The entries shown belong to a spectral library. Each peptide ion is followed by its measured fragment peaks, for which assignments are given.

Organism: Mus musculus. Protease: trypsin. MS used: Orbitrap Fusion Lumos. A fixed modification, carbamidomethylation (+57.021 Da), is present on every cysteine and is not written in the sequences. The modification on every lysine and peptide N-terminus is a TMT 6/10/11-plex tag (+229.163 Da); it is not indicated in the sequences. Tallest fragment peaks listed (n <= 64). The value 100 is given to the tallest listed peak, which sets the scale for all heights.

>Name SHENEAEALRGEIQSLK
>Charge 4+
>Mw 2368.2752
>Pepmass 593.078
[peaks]
{201.087, 7} <int(EA)> | {204.632, 6} | {213.637, 76} |
{226.083, 12} <int(EN-H2O)> | {227.635, 31} <b2²⁺> | {230.171, 67} <cleaved tag> |
{244.093, 11} <int(EN)> | {248.181, 9} | {278.159, 16} |
{285.010, 7} | {289.208, 8} <a1> | {292.156, 43} <b3²⁺> |
{317.203, 32} <b1> | {326.667, 11} | {331.219, 7} |
{335.180, 19} | {340.172, 7} <b4-H2O²⁺> | {340.664, 9} <b4-NH3²⁺> |
{349.178, 72} <b4²⁺> | {359.214, 35} | {376.277, 100} <y1> |
{391.189, 8} | {399.702, 13} | {402.256, 24} |
{405.186, 21} <b5-NH3²⁺> | {413.699, 41} <b5²⁺> | {426.267, 25} <a2> |
{426.707, 10} | {430.251, 71} | {436.252, 11} <b2-H2O> |
{440.705, 7} <b6-NH3²⁺> | {449.218, 15} <b6²⁺> | {454.262, 92} <b2> |
{489.361, 34} <y2> | {544.338, 6} | {555.310, 8} <a3> |
{565.319, 32} | {576.393, 60} <y3> | {583.305, 27} <b3> |
{672.416, 28} <y10²⁺> | {687.426, 13} <y4-NH3> | {697.348, 9} <b4> |
{704.452, 15} <y4> | {727.932, 7} <y11-H2O²⁺> | {728.430, 10} <y11-NH3²⁺> |
{736.937, 30} <y11²⁺> | {754.374, 8} | {762.885, 21} |
{768.372, 12} <b12-NH3²⁺> | {768.872, 12} <b12-NH3²⁺ 13C> | {772.455, 30} <y12²⁺> |
{772.956, 33} <y12²⁺ 13C> | {776.883, 37} <b12²⁺> | {817.535, 6} <y5> |
{819.427, 7} | {826.390, 7} <b5> | {833.928, 8} |
{836.976, 9} <y13²⁺> | {837.477, 13} <y13²⁺ 13C> | {893.997, 8} <y14²⁺> |
{894.500, 12} <y14²⁺ 13C> | {1003.599, 11} <y7> | {1028.528, 6} |
{1315.740, 7}
Confidence: 99%

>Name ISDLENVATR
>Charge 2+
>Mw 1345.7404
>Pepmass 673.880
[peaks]
{120.081, 6} | {136.076, 8} | {158.093, 10} <y1-NH3> |
{173.092, 4} <int(AT)> | {173.150, 5} | {175.119, 38} <y1> |
{175.157, 4} | {176.160, 7} | {186.124, 3} <int(NV-CO)> |
{186.153, 4} | {188.160, 9} | {214.119, 3} <int(NV)> |
{229.167, 4} | {230.171, 100} <cleaved tag> | {244.093, 4} <int(EN)> |
{248.181, 8} | {259.141, 8} <y2-NH3> | {273.213, 3} |
{276.167, 4} <y2> | {301.208, 3} | {315.260, 19} <a1> |
{316.151, 3} <int(SDL)> | {330.178, 6} <y3-NH3> | {343.255, 18} <b1> |
{347.204, 5} <y3> | {357.177, 4} <int(LEN)> | {376.276, 20} |
{416.235, 14} | {430.287, 7} <b2> | {446.273, 3} <y4> |
{447.313, 5} | {463.308, 4} | {473.329, 6} |
{480.774, 10} | {529.319, 5} | {543.289, 5} <y5-NH3> |
{544.330, 3} | {545.314, 40} <b3> | {560.316, 16} <y5> |
{573.308, 7} | {576.355, 4} | {600.356, 6} |
{652.896, 8} | {658.398, 18} <b4> | {665.885, 6} |
{671.393, 9} | {688.335, 4} | {746.461, 3} |
{759.446, 4} <a5> | {787.441, 27} <b5> | {802.442, 34} <y7> |
{873.488, 4} <a6> | {901.483, 35} <b6> | {917.469, 5} <y8> |
{1000.551, 9} <b7> | {1004.500, 24} <y9> | {1071.587, 4} <b8> |
{1117.584, 6} | {1171.600, 5} | {1174.609, 5} |
{1188.621, 12} | {1189.621, 24} | {1191.631, 12} |
{1192.629, 18}
Confidence: 99%

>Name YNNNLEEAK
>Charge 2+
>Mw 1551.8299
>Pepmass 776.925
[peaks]
{156.077, 9} | {158.093, 3} | {173.150, 4} |
{175.119, 10} | {175.157, 4} | {176.160, 7} |
{186.153, 6} | {188.160, 10} | {229.094, 4} <int(NN)> |
{229.167, 4} | {230.171, 100} <cleaved tag> | {246.157, 18} |
{248.181, 5} | {343.137, 3} <int(NNN)> | {344.214, 3} |
{365.240, 17} <a1> | {376.277, 24} <y1> | {393.235, 17} <b1> |
{447.314, 21} <y2> | {479.283, 5} <a2> | {507.278, 15} <b2> |
{558.347, 3} <y3-H2O> | {571.367, 4} | {576.321, 4} |
{576.357, 14} <y3> | {593.326, 6} <a3> | {621.321, 13} <b3> |
{687.390, 3} <y4-H2O> | {690.344, 3} | {705.400, 10} <y4> |
{707.369, 9} <a4> | {715.385, 3} | {718.338, 3} <b4-NH3> |
{723.353, 6} | {723.893, 7} | {735.365, 25} <b4> |
{736.359, 3} | {744.881, 3} | {746.426, 2} |
{768.411, 7} <parent-NH3²⁺> | {792.375, 4} | {803.428, 3} |
{818.484, 7} <y5> | {820.454, 7} <a5> | {833.458, 4} |
{848.449, 11} <b5> | {932.529, 3} <y6> | {949.495, 5} <a6> |
{960.465, 3} <b6-NH3> | {977.492, 12} <b6> | {1046.573, 4} <y7> |
{1078.541, 3} <a7> | {1089.510, 3} <b7-NH3> | {1106.535, 9} <b7> |
{1143.589, 3} <y8-NH3> | {1160.616, 5} <y8> | {1177.573, 4} <b8> |
{1323.677, 3} | {1377.697, 3} | {1378.695, 7} |
{1381.698, 4} | {1394.715, 6} | {1395.717, 11} |
{1398.721, 7}
Confidence: 99%